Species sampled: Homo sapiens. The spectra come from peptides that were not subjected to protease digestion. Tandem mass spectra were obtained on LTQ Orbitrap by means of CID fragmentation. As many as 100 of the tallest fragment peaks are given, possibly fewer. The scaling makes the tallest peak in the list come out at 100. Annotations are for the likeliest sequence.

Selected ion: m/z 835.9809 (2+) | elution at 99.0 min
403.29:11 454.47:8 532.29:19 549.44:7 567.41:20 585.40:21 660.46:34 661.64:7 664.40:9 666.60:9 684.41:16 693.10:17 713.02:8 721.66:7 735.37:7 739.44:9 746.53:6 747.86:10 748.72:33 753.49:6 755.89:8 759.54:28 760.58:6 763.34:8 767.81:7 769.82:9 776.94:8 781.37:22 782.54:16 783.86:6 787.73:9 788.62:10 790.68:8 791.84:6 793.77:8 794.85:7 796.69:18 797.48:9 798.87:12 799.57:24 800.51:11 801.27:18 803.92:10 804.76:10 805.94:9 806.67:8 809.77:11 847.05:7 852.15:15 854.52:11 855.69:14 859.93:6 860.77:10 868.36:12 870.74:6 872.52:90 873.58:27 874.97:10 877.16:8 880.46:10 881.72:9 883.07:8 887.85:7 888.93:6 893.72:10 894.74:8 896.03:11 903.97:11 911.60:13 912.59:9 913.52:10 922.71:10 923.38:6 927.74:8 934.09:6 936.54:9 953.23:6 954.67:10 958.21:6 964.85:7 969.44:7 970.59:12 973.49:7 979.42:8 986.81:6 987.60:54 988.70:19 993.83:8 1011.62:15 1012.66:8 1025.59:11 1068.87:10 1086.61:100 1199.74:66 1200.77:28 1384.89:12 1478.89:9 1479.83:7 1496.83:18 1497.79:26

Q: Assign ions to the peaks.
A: 532.29 (y_4), 872.52 (y_7), 1086.61 (y_9), 1199.74 (y_10), 664.40 (y_11++), 684.41 (b_7), 1011.62 (b_10), 1496.83 (b_14), 854.52 (y_7-H2O), 1479.83 (b_14-NH3)

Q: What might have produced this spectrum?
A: GTQGKIVDLVKELDR
Confidence in the match: secure, 99%

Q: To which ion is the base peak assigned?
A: It is y_9 at m/z 1086.61: the last 9 residues (VDLVKELDR), charge 1+.